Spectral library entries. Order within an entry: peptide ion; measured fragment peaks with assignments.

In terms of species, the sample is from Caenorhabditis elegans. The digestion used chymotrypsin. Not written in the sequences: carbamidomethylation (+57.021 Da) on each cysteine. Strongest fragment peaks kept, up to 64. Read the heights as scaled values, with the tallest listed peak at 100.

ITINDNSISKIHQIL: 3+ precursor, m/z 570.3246
142.123	17	?
169.134	8	?
173.129	7	int(SI-CO)
181.097	12	?
187.108	11	?
187.144	100	a2
191.118	8	?
197.129	20	b2-H2O
201.124	6	int(SI)
214.156	8	int(QI-CO)
215.103	12	?
215.139	46	b2
219.113	8	?
228.134	7	int(IN)
228.170	6	?
230.077	15	int(ND)
235.108	7	?
242.150	6	int(QI)
245.186	9	y2
263.140	21	?
266.125	16	int(HQ)
288.120	6	?
298.141	11	?
329.182	7	int(TIN)
344.121	6	int(NDN)
355.235	7	y3-H2O
362.172	6	?
369.178	8	?
379.210	7	int(IHQ)
391.235	10	?
413.142	7	?
431.153	10	int(NDNS)
466.278	8	int(SKIH)
510.306	22	y4
512.265	6	?
526.228	6	?
594.339	15	?
603.320	8	?
617.318	9	?
620.838	8	?
623.391	6	y5
706.381	7	?
707.422	16	?
723.341	6	?
730.465	10	?
777.419	9	?
794.459	9	?
798.444	6	y14²⁺
820.513	7	y7-H2O
838.519	24	y7
872.451	10	?
941.563	16	?
951.601	8	y8
1009.512	11	?
1026.535	9	?
1038.636	13	y9
1137.570	22	?
1152.675	7	y10
1222.656	6	?
1250.658	23	?
1267.699	7	y11
1364.724	6	y12-NH3
1381.752	20	y12
1494.832	6	y13
Estimated probability: 99%

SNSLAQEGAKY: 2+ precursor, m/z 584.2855
115.050	11	?
120.081	7	?
129.102	93	?
136.076	8	imm. Y
155.118	8	?
157.061	32	?
165.055	6	?
166.087	9	?
167.045	11	?
173.129	22	?
174.088	16	a2
182.081	11	y1
185.056	29	b2-NH3
200.103	20	int(AQ)
200.140	19	int(AK)
202.083	100	b2
223.108	8	?
226.083	5	?
240.098	4	int(QE-H2O)
244.093	14	?
254.078	14	?
254.150	8	int(SLA-H2O)
257.161	8	int(GAK)
258.109	16	int(QE)
261.120	6	a3
270.145	7	?
271.104	78	b3-H2O
272.161	4	int(SLA)
289.115	50	b3
293.150	8	y2-NH3
298.104	7	?
310.177	53	y2
313.188	4	int(LAQ)
315.131	10	int(QEG)
329.146	10	int(AQE)
339.167	17	y6-H2O²⁺
341.146	6	?
356.194	8	?
357.177	44	?
366.178	5	?
368.194	8	?
369.141	15	?
381.214	9	y3
384.189	11	b4-H2O
386.168	17	int(AQEG)
386.204	12	int(NSLA)
410.205	4	?
428.215	6	?
438.235	39	y4
440.178	4	?
457.205	16	?
496.253	8	?
514.263	5	?
549.268	17	y5-H2O
567.278	36	y5
657.321	4	?
677.326	14	y6-H2O
695.337	19	y6
731.337	7	?
748.365	6	y7-H2O
766.374	93	y7
879.458	22	y8
948.478	4	y9-H2O
966.491	37	y9
Estimated probability: 99%

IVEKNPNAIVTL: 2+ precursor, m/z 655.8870
129.102	13	?
132.102	7	y1
136.076	5	?
166.086	3	?
173.128	13	int(VT-CO)
185.165	44	a2
187.144	9	?
201.123	22	int(VT)
212.103	4	int(NP)
213.160	31	b2
215.139	9	y2-H2O
233.150	65	y2
240.134	10	int(EK-H2O)
243.134	4	?
258.145	4	int(EK)
283.140	14	int(PNA)
314.208	8	a3
332.218	5	y3
342.203	5	b3
351.203	3	?
368.229	4	?
372.188	3	int(EKN)
375.711	3	?
384.225	4	?
396.224	11	int(PNAI)
397.183	9	int(NPNA)
397.257	3	?
419.743	6	?
470.298	7	b4
471.256	4	int(VEKN)
476.285	4	y9-H2O²⁺
493.241	5	?
495.293	6	int(PNAIV)
508.252	4	?
510.267	7	?
525.278	8	?
566.331	5	b5-H2O
583.284	6	?
584.341	24	b5
609.338	3	?
610.365	3	?
621.337	3	?
636.312	6	?
637.295	7	?
638.364	8	?
683.409	3	?
722.384	4	?
739.409	4	?
749.394	4	?
753.389	5	?
767.405	11	?
795.437	21	b7
821.452	6	?
838.478	6	a8
848.465	6	b8-H2O
849.448	24	b8-NH3
866.473	100	b8
934.536	6	?
951.563	4	y9-H2O
962.529	7	b9-NH3
965.541	6	?
979.557	26	b9
989.626	3	?
1078.624	6	b10
Estimated probability: 99%

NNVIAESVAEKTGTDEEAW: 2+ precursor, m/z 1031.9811
159.092	5	imm. W
162.518	4	?
182.135	5	?
184.071	7	?
185.128	7	int(IA)
185.458	4	?
188.070	10	?
201.087	8	int(AE)
201.097	5	a2
205.097	13	y1
212.067	17	b2-NH3
229.093	91	b2
235.144	20	?
240.134	8	?
243.134	7	?
244.093	9	?
253.135	5	?
276.133	6	y2
300.168	8	a3
311.135	9	b3-NH3
319.789	6	?
328.162	100	b3
328.328	5	?
345.159	7	?
369.178	7	?
387.188	8	int(AESV)
440.215	8	?
441.248	11	b4
501.218	6	?
503.246	6	?
512.287	6	b5
521.084	18	?
603.308	8	?
632.294	6	?
704.272	7	?
743.321	8	?
761.332	13	?
816.405	8	?
834.406	6	?
850.988	5	?
961.408	8	?
981.471	8	?
1001.431	6	?
1036.460	10	y9
1110.531	5	?
1165.486	9	?
1166.530	10	?
1200.525	6	?
1236.539	19	y11
1296.577	11	?
1422.638	14	y13
1604.706	7	y15-H2O
1613.684	14	?
1622.728	12	y15
1755.235	6	?
Estimated probability: 99%